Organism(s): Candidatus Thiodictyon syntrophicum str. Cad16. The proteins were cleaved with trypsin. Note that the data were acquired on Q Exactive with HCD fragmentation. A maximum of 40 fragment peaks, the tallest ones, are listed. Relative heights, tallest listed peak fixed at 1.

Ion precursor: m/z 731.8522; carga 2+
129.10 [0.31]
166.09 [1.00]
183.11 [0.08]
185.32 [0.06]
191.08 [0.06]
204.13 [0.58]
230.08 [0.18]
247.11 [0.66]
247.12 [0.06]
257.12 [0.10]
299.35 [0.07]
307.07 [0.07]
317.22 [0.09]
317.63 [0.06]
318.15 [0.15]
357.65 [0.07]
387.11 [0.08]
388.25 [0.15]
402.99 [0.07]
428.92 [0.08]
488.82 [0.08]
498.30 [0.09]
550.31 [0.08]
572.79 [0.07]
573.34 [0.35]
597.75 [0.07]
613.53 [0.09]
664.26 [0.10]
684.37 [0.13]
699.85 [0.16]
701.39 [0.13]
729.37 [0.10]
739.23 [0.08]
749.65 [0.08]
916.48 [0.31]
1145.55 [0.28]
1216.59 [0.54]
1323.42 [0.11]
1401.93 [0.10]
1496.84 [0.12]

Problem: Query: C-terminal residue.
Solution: That is lysine (K).

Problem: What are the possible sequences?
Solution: VM(ox)ANDSQQGQALGK (confidence 0.99)

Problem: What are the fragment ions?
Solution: 129.10 is y1-H2O; 183.11 is b2-CH4SO; 204.13 is y2; 247.11 is b2; 257.12 is internal-QQ; 317.22 is y3; 318.15 is b3; 388.25 is y4; 573.34 is y6; 684.37 is y7-NH3; 699.85 is prec-CH4SO²⁺; 701.39 is y7; 916.48 is y9; 1145.55 is y11; 1216.59 is y12

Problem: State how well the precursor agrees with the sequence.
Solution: By calculation the m/z is 731.8514, which means an error of +1.1 ppm.